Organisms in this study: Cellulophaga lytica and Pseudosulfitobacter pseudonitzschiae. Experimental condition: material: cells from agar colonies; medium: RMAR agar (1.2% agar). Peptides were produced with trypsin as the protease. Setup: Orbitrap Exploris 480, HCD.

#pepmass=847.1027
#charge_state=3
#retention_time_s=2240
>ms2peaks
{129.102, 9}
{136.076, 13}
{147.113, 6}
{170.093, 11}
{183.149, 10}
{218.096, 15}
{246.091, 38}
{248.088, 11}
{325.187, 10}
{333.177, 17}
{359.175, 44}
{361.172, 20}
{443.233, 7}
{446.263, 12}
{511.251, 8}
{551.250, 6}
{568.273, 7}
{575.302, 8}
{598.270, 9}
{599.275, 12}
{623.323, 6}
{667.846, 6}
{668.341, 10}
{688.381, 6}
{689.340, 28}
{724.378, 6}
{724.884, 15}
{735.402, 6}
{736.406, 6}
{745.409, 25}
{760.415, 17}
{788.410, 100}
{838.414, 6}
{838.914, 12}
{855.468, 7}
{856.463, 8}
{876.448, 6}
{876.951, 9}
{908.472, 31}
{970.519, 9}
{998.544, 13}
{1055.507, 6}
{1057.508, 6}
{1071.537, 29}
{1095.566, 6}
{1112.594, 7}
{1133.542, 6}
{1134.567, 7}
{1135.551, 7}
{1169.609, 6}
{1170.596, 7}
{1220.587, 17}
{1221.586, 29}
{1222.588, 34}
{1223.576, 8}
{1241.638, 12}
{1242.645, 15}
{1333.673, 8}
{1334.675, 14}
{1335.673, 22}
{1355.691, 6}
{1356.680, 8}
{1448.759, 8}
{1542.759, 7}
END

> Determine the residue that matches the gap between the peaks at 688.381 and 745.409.
Difference 57.028, in line with glycine (G) (residue mass 57.021).

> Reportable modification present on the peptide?
The answer is no.

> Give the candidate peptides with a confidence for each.
RMNSSIVPINGEGLYYGLEIGEK, 99%

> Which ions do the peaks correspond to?
147.113 -> y1+; 333.177 -> y3+; 446.263 -> y4+; 575.302 -> y5+; 688.381 -> y6+; 745.409 -> y7+; 908.472 -> y8+; 1071.537 -> y9+; 1241.638 -> y11+; 876.448 -> y16++; 689.340 -> b6+; 788.410 -> b7+; 443.233 -> b8++; 998.544 -> b9+; 1112.594 -> b10+; 1169.609 -> b11+; 1355.691 -> b13+; 129.102 -> y1-H2O+; 1095.566 -> b10-NH3+; 760.415 -> a7+; 325.187 -> internal PIN; 511.251 -> internal PINGE; 568.273 -> internal PINGEG; 136.076 -> Y immonium; 876.951 -> y16++ isotope; 1242.645 -> y11+ isotope

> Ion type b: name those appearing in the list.
b6, b7, b8, b9, b10, b11 and b13.